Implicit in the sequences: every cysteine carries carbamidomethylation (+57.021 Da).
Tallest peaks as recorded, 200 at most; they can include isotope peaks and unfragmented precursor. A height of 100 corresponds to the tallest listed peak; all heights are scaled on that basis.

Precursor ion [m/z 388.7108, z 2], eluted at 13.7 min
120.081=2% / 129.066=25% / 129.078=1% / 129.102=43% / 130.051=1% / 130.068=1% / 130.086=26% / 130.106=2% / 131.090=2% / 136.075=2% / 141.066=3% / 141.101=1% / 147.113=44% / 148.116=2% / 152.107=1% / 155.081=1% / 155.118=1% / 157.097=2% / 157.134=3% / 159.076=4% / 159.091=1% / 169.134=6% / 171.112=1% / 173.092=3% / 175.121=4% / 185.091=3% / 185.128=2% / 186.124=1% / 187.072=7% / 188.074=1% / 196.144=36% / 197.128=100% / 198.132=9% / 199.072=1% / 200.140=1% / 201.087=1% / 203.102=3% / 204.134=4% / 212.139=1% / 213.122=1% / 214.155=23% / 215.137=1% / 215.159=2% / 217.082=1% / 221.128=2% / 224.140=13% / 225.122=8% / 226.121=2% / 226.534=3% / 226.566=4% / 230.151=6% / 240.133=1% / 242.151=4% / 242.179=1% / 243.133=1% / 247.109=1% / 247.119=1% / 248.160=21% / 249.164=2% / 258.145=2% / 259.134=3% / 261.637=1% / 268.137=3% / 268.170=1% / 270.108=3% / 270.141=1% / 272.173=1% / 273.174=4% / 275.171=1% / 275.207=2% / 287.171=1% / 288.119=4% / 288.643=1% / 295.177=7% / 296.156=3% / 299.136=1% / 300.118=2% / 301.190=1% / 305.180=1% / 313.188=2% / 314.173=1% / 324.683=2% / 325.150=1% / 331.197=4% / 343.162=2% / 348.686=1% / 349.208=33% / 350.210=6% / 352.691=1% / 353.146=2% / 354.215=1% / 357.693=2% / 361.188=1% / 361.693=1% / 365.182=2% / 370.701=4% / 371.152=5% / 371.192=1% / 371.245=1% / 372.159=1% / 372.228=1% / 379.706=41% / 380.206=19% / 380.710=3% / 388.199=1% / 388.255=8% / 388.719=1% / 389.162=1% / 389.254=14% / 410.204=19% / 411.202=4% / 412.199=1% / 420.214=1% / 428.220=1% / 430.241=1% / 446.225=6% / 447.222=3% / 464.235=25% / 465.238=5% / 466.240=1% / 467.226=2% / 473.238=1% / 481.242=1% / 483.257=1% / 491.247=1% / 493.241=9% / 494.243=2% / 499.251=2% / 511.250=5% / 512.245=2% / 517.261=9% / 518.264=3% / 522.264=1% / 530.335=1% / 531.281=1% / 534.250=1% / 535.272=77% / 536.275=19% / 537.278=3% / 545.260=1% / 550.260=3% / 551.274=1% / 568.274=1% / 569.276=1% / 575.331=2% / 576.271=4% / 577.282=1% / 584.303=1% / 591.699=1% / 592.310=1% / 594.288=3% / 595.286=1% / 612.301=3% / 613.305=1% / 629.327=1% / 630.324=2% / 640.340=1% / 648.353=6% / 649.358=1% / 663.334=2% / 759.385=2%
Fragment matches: [(147.113, "y1"), (248.160, "y2"), (349.208, "y3"), (464.235, "y4"), (535.272, "y5"), (268.137, "y5(2+)"), (648.353, "y6"), (324.683, "y6(2+)"), (242.151, "b2"), (313.188, "b3"), (428.220, "b4"), (129.102, "y1-H2O"), (130.086, "y1-NH3"), (230.151, "y2-H2O"), (331.197, "y3-H2O"), (446.225, "y4-H2O"), (517.261, "y5-H2O"), (259.134, "y5-H2O(2+)"), (224.140, "b2-H2O"), (225.122, "b2-NH3"), (295.177, "b3-H2O"), (296.156, "b3-NH3"), (410.204, "b4-H2O"), (511.250, "b5-H2O"), (512.245, "b5-NH3"), (612.301, "b6-H2O"), (214.155, "a2"), (379.706, "precursor-H2O(2+)"), (157.134, "IA-CO internal"), (159.076, "AD-CO internal"), (185.091, "TT-H2O internal"), (185.128, "IA internal"), (187.072, "AD internal"), (199.072, "DT-H2O internal"), (203.102, "TT internal"), (217.082, "DT internal"), (270.108, "ADT-H2O internal"), (288.119, "ADT internal"), (131.090, "y1-NH3 M+1"), (148.116, "y1 M+1"), (188.074, "AD internal M+1"), (215.159, "a2 M+1"), (249.164, "y2 M+1"), (350.210, "y3 M+1"), (380.206, "precursor-H2O(2+) M+1"), (380.710, "precursor-H2O(2+) M+2"), (465.238, "y4 M+1"), (466.240, "y4 M+2"), (518.264, "y5-H2O M+1"), (536.275, "y5 M+1"), (537.278, "y5 M+2"), (613.305, "b6-H2O M+1"), (649.358, "y6 M+1")]
Interpretation: QIADTTK
Posterior probability: 99%
Modifications: none | Molecular formula: C32H57N9O13 | Theoretical neutral mass: 775.4076 Da | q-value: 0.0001 | Protein match: S-layer protein (Ferpe_1923, H9UEM9) | Order taken from the database: none

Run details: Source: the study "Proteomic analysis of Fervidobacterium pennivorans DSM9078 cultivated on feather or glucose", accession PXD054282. In terms of species, the sample is from Fervidobacterium pennivorans DSM 9078. For digestion, trypsin was used. Mass spectrometer: Orbitrap Exploris 480.